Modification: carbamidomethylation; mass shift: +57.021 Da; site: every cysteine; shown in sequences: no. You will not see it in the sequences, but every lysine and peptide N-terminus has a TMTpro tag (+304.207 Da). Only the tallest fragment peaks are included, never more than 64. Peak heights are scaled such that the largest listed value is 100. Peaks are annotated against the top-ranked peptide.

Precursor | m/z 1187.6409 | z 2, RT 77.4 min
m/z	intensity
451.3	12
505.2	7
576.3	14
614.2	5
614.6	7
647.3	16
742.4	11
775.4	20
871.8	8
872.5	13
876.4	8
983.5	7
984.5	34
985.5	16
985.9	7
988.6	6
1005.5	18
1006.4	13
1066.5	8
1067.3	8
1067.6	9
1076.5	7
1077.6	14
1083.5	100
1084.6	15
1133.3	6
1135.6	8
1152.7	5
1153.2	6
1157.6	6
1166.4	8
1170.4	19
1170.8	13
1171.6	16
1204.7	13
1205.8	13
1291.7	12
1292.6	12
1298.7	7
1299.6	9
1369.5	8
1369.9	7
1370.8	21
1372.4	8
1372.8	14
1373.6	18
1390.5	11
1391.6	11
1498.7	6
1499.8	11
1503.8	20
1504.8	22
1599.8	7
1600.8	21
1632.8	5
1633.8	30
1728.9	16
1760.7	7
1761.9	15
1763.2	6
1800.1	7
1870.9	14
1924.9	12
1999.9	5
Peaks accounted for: 451.3 is y1, 505.2 is b2, 576.3 is b3, 647.3 is b4, 742.4 is y3, 775.4 is b5, 876.4 is b6, 984.5 is y5, 985.5 is y5 isotope, 988.6 is b7-NH3, 1005.5 is b7, 1006.4 is b7 isotope, 1066.5 is y6-NH3, 1076.5 is b8, 1083.5 is y6, 1084.6 is y6 isotope, 1152.7 is y7-H2O, 1170.8 is y7, 1204.7 is b9, 1291.7 is b10, 1292.6 is b10 isotope, 1298.7 is y8, 1369.9 is y9, 1372.8 is b11-H2O, 1373.6 is b11-NH3, 1498.7 is y10, 1503.8 is b12, 1504.8 is b12 isotope, 1599.8 is y11, 1632.8 is b13
Likeliest peptide: AEAAQTEAQSVLEQYK (0.99)
Modified residues: only the fixed ones
Precursor error: -0.0 ppm
Backbone bonds with an ion: 13 of 15
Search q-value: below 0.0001
Protein: ATP synthase subunit b (atpF, A0A291QGD3)
Protein positions: 64-79
Order not shown by the fragments: A1-E2, Q14-Y15

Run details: Biological source: Streptomyces formicae. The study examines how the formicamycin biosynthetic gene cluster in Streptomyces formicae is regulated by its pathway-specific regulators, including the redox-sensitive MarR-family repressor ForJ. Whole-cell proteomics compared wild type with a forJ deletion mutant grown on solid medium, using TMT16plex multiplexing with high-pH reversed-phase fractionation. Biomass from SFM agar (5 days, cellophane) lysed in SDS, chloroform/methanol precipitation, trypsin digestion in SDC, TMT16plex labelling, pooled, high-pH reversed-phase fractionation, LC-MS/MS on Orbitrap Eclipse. Recorded for this sample: material: whole-cell biomass; medium: SFM agar; time: 5 days growth. Enzymatic digestion was performed using trypsin. Fragmentation by CID; spectra measured on Orbitrap Eclipse. Fragment masses are of low resolution, good to about 0.5 m/z.